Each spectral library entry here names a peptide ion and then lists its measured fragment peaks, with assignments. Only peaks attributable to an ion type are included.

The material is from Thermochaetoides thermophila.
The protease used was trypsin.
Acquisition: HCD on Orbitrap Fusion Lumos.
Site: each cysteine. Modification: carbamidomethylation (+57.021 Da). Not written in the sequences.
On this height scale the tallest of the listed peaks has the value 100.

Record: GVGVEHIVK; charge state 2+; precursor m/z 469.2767
214.118,11 [b(3)];
246.180,8 [y(2)];
251.150,5 [internal HI];
267.108,6 [internal EH];
285.192,4 [a(4)];
313.187,4 [b(4)];
350.219,2 [internal HIV];
359.265,4 [y(3)];
362.180,3 [internal EHI-H2O];
362.721,2 [y(6)^2];
366.177,2 [internal VEH];
380.192,9 [internal EHI];
391.232,19 [y(7)^2];
423.198,17 [internal GVEH];
440.766,4 [y(8)^2];
479.261,4 [internal VEHI];
496.324,12 [y(4)];
579.289,5 [b(6)];
607.357,5 [y(5)-H2O];
625.366,25 [y(5)];
692.374,6 [b(7)];
724.439,7 [y(6)];
763.441,4 [y(7)-H2O];
781.456,100 [y(7)];
791.439,4 [b(8)]
Estimated probability: 99%

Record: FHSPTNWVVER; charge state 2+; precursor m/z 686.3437
199.107,3 [internal PT];
225.098,11 [internal HS];
257.140,15 [a(2)];
285.135,77 [b(2)];
354.156,10 [b(3)-H2O];
372.167,24 [b(3)];
598.295,4 [internal PTNWV];
603.805,10 [y(10)-H2O^2];
612.813,4 [y(10)^2];
677.338,10 [precursor-H2O^2];
802.422,6 [y(6)];
903.467,4 [y(7)];
1000.520,90 [y(8)];
1069.540,13 [y(9)-H2O];
1070.524,4 [y(9)-NH3];
1087.551,100 [y(9)]
Estimated probability: 99%

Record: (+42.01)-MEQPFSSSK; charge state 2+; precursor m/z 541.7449
217.133,4 [internal PF-CO];
234.144,4 [y(2)];
240.097,29 [internal EQ-H2O];
245.128,5 [internal PF];
258.108,11 [internal EQ];
303.100,9 [b(2)];
321.176,9 [y(3)];
326.668,16 [y(6)^2];
332.160,4 [internal PFS];
381.692,7 [y(7)-H2O^2];
408.208,19 [y(4)];
431.159,2 [b(3)];
446.706,3 [y(8)-NH3^2];
555.277,9 [y(5)];
634.319,5 [y(6)-H2O];
652.329,100 [y(6)];
762.376,6 [y(7)-H2O];
763.361,16 [y(7)-NH3];
780.388,5 [y(7)];
891.419,7 [y(8)-H2O];
909.430,12 [y(8)]
Estimated probability: 99%